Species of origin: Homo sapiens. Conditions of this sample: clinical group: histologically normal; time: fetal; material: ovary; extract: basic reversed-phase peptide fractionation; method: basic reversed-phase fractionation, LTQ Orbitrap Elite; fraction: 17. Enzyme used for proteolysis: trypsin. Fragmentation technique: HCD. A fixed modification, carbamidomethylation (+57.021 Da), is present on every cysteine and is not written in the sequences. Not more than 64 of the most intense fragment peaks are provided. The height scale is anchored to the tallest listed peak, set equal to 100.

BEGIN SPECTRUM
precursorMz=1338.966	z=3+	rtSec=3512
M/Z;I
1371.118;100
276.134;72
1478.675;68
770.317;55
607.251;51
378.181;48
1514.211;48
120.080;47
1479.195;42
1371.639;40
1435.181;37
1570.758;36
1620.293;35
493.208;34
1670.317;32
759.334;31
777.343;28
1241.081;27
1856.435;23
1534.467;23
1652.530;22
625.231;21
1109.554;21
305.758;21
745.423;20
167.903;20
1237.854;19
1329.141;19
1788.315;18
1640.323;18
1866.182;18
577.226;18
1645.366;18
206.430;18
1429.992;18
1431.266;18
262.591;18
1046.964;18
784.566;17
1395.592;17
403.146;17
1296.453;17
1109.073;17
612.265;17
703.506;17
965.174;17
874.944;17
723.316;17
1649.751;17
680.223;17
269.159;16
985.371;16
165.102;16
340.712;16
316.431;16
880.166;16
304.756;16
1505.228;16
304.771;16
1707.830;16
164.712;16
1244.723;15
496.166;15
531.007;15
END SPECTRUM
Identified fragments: 378.181 [y3] | 493.208 [y4] | 607.251 [y5] | 770.317 [y6] | 276.134 [b2] | 577.226 [b5] | 777.343 [b7] | 759.334 [b7-H2O] | 1329.141 [b24-NH3++] | 403.146 [int(GEDT)] | 120.080 [Imm-F]
Possible sequences:
  FQGEDTVVIASKPYAFDRVFQSSTSQEQVYNDCAK - low
Precursor neutral mass: 4013.876 Da